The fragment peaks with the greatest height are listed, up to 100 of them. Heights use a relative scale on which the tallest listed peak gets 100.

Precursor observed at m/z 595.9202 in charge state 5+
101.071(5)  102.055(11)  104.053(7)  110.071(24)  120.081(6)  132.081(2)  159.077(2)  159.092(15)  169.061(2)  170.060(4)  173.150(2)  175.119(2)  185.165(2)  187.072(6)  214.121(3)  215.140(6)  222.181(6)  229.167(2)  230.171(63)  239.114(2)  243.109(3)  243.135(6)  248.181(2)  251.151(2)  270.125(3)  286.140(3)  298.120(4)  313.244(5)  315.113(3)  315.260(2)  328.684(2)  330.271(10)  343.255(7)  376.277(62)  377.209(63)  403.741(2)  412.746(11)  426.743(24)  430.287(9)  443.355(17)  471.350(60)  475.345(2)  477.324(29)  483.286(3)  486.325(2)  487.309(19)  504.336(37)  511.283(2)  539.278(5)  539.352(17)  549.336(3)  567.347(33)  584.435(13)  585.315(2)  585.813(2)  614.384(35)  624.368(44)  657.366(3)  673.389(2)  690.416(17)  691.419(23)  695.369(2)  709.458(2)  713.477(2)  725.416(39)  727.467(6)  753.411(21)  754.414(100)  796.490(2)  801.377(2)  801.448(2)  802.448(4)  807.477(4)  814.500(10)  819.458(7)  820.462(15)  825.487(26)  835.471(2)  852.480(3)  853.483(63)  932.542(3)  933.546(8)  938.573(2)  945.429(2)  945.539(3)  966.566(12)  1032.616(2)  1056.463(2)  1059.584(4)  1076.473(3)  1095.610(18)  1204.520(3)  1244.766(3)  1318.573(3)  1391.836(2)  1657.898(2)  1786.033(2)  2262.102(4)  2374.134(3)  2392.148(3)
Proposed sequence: K(tmt)LLEGEESRLESGMQNMSIHTK(tmt)
ID confidence: 85%
Close rivals: (tmt)-KLLEGEESRLESGMQNMSIHTK(tmt) (10%)
Modified residues: a TMT 6/10/11-plex tag on K1 and a TMT 6/10/11-plex tag on K22 | Error: +0.8 ppm | Matched intensity: 32% | Bonds covered: 11 of 21 | Observed mass: 2974.565 Da
Peak assignments for the leading candidate: 376.277: y1 +K(tmt), 477.324: y2 +T, 614.384: y3 +H, 727.467: y4 +I, 814.500: y5 +S, 945.539: y6 +M, 1059.584: y7 +N, 2392.148: y19, 471.350: b2 +K(tmt)L, 584.435: b3 +L, 713.477: b4 +E, 1657.898: b13, 709.458: y4-18, 796.490: y5-18, 585.315: y8-18(2+), 585.813: y8-17(2+), 2374.134: y19-18, 330.271: a1, 443.355: a2, 101.071: imm(Q), 102.055: imm(E), 104.053: imm(M), 110.071: imm(H), 230.171: tag ion

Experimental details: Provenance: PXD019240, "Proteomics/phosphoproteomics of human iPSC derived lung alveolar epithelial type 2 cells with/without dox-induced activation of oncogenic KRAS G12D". Species of origin: Homo sapiens. Sample conditions: strain: iPSC line with NKX2-1 GFP and SFTPC tdTomato reporters; material: iPSC-derived alveolar epithelial type 2 cells; genotype: doxycycline-inducible KRAS G12D in AAVS1; extract: whole proteome; tmt mix: doxycycline vs vehicle. Peptides were produced with trypsin as the protease. These spectra were measured on Q Exactive HF-X. Fragment peaks have been charge-reduced to 1+ wherever their charge could be determined.